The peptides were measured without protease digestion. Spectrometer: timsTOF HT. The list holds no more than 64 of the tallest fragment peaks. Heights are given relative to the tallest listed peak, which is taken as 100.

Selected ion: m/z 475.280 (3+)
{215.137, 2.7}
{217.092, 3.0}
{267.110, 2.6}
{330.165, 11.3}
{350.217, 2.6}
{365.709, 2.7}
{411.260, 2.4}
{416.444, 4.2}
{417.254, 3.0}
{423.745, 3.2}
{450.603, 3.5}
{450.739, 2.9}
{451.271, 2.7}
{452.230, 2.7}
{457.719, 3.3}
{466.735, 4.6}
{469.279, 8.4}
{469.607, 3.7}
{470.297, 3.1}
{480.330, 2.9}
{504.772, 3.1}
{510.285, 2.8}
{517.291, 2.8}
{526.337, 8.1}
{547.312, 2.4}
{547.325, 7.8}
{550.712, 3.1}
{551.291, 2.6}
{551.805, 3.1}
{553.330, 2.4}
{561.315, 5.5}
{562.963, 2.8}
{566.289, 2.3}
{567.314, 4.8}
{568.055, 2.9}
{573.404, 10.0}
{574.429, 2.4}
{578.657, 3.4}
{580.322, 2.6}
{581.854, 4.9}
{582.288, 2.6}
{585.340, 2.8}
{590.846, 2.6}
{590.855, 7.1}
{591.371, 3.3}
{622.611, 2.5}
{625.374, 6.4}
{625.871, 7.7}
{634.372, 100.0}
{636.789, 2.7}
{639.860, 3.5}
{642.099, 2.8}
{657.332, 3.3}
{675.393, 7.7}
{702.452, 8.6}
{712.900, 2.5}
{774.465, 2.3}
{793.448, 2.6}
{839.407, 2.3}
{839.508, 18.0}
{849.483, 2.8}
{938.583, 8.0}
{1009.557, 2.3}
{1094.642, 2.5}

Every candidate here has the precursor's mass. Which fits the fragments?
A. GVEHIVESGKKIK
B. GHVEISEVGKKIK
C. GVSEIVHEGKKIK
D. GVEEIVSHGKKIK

C = GVSEIVHEGKKIK.

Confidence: high
Ions assigned:
HE internal	267.110
SEI internal	330.165
IVH internal	350.217
y7-H2O^2	411.260
precursor-H2O^3	469.279
precursor-NH3^3	469.607
y9^2	526.337
b6-H2O	567.314
y5	573.404
y10-H2O^2	581.854
y10^2	590.855
y11-H2O^2	625.374
y11-H2O^2 isotope	625.871
y11^2	634.372
y12-NH3^2	675.393
y6	702.452
y7	839.508
y8	938.583